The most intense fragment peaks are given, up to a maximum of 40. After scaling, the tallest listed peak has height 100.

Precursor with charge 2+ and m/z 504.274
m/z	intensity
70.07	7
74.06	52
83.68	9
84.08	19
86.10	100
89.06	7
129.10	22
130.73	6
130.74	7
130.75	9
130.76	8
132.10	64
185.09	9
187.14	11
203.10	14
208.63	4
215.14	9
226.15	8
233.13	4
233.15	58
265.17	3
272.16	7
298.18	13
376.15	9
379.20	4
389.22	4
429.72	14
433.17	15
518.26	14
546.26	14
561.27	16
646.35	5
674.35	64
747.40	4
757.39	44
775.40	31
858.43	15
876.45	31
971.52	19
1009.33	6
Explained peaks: y1 = 132.10, y2 = 233.15, b2 = 226.15, b3 = 389.22, b5 = 561.27, b6 = 674.35, b7 = 775.40, b8 = 876.45, y2-H2O = 215.14, b7-H2O = 757.39, b7-H2O++ = 379.20, b8-H2O = 858.43, b8-H2O++ = 429.72, a6 = 646.35, a7 = 747.40, internal TT-H2O = 185.09, internal TT = 203.10, internal GIT = 272.16, internal PYD = 376.15, internal PYDG = 433.17, internal PYDGI = 546.26, imm(P) = 70.07, imm(T) = 74.06, imm(K-NH3) = 84.08, imm(L/I) = 86.10
Top candidate: KPYDGITTI (0.99)
Modifications: none
Calculated monoisotopic mass: 1006.5335 Da
Explained intensity: 81%
Backbone bonds with an ion: 6 of 8
Protein: Nuclear receptor corepressor 1 (NCOR1, O75376)
Position in protein: 1336-1344
Organism: Homo sapiens
Neutral mass: 1006.533 Da

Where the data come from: Species sampled: Homo sapiens. Recorded for this sample: material: leukemic blasts; clinical group: acute myeloid leukemia; extract: MHC class I peptides. The analysis was done without digesting the sample with a protease. What were the spectra measured on? Q Exactive HF.